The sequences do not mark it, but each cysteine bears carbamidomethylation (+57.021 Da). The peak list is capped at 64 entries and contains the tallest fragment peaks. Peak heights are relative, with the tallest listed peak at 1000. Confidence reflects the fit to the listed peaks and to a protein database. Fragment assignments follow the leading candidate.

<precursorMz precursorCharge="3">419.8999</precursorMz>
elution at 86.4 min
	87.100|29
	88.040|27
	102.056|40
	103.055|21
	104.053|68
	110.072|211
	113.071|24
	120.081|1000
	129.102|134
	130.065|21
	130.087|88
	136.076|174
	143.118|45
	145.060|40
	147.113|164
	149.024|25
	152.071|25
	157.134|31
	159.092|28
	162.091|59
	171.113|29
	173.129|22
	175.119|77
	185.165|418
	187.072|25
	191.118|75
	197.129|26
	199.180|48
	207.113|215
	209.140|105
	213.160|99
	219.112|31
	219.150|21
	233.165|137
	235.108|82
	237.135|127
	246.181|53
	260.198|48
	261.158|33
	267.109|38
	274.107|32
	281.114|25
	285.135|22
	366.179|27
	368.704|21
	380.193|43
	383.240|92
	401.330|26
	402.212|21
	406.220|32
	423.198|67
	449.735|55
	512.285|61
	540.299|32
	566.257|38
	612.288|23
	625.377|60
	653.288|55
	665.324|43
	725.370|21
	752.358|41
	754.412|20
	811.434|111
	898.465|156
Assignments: 147.11 -> y1 +K; 246.18 -> y2 +V; 383.24 -> y3 +H; 512.29 -> y4 +E; 754.41 -> y6 +EL; 811.43 -> y7 +G; 406.22 -> y7^2; 898.47 -> y8 +S; 449.74 -> y8^2; 213.16 -> b2 +VL; 129.10 -> y1-18; 130.09 -> y1-17; 368.70 -> y6-18^2; 185.17 -> a2; 145.06 -> SG internal; 187.07 -> GE internal; 207.11 -> FS-28 internal; 209.14 -> HV-28 internal; 233.17 -> LF-28 internal; 235.11 -> FS internal; 237.14 -> HV internal; 261.16 -> LF internal; 267.11 -> EH internal; 366.18 -> EHV internal; 380.19 -> LEH internal; 102.06 -> immonium E; 110.07 -> immonium H; 120.08 -> immonium F
Peptide matches:
* VLFSGELEHVK (99%)
Mods: none | Theoretical neutral mass: 1256.6765 Da | Intensity explained: 71% | Source protein: Pumilio domain-containing protein 12 (puf-12, Q09622) | Observed mass: 1256.678 Da

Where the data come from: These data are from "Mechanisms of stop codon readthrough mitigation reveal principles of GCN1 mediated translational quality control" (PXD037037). The study covers Caenorhabditis elegans and Homo sapiens. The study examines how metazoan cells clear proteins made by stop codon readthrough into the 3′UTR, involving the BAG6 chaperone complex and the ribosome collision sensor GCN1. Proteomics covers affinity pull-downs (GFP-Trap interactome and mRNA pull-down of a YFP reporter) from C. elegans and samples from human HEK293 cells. Protease for the digest: trypsin. Instrument: Q Exactive HF, HCD.